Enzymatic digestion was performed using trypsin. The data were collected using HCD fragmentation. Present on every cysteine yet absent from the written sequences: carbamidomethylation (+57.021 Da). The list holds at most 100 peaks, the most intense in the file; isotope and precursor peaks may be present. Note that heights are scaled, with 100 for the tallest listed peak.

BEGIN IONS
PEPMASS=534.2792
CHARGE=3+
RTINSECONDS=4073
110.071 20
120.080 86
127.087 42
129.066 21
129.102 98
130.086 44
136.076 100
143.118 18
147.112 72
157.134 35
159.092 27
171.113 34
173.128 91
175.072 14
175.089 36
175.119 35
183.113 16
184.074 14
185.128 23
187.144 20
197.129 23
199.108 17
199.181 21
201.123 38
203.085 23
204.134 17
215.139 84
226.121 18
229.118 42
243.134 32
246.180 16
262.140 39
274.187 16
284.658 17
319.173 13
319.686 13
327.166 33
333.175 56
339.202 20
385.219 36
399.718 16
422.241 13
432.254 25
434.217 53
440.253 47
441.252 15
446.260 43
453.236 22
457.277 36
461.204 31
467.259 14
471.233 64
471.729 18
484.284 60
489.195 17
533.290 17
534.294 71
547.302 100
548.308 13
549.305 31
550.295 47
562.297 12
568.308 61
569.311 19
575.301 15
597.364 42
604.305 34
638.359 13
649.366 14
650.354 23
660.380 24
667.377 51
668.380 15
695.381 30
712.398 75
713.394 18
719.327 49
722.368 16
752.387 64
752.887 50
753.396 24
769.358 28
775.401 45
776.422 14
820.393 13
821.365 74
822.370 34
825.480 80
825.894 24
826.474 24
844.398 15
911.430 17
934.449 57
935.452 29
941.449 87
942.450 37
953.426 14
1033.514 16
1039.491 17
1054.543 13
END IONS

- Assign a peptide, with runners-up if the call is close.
  PGLRVDGMDILCVR - confident, 99%

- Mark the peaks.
  175.12 y1
274.19 y2
434.22 y3
547.30 y4
660.38 y5
775.40 y6
752.39 y13++
638.36 b6
319.69 b6++
695.38 b7
941.45 b9
471.23 b9++
1054.54 b10
575.30 b11-H2O++
127.09 a2
548.31 y4 M+1
752.89 y13++ M+1
942.45 b9 M+1